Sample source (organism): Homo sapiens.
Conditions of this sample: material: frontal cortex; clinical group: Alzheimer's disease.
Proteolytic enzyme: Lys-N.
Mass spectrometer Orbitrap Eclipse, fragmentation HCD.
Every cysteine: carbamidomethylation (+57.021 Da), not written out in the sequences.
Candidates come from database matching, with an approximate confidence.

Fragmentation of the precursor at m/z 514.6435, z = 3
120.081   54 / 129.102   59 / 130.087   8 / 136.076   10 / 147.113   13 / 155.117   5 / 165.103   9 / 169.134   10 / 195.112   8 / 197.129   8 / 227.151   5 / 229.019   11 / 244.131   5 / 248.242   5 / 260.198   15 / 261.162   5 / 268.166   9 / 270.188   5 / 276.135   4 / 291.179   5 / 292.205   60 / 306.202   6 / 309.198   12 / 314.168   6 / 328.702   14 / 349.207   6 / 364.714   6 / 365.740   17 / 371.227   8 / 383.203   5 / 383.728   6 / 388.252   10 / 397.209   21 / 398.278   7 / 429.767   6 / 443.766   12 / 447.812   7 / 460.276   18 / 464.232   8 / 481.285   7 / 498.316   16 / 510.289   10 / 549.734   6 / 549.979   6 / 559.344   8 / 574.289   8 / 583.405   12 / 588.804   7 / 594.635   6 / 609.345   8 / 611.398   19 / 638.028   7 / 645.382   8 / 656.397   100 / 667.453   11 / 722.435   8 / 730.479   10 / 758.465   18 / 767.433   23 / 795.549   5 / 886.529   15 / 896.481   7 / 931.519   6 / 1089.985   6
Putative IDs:
#1 KRNVIFQPVAELK, 0.99
Modified residues: none
Elemental formula: C71H120N20O18
Theoretical neutral mass: 1540.9089 Da
Precursor mass error: -0.2 ppm
Explained intensity: 61%
Protein match: ATP-dependent 6-phosphofructokinase, platelet type (PFKP, Q01813)
Protein's organism: Homo sapiens
Order taken from the database: K1-V4, A10-E11
Peaks accounted for:
147.113: y(1)
260.198: y(2)
460.276: y(4)
559.344: y(5)
656.397: y(6)
328.702: y(6)^2+
931.519: y(8)
498.316: b(4)
611.398: b(5)
306.202: b(5)^2+
758.465: b(6)
886.529: b(7)
443.766: b(7)^2+
129.102: y(1)-H2O
130.087: y(1)-NH3
371.227: y(3)-H2O
767.433: y(7)-NH3
383.728: y(7)-H2O^2+
481.285: b(4)-NH3
583.405: a(5)
169.134: internal PV-CO
197.129: internal PV
268.166: internal PVA
276.135: internal FQ
314.168: internal AEL
397.209: internal PVAE
510.289: internal PVAEL
120.081: imm. F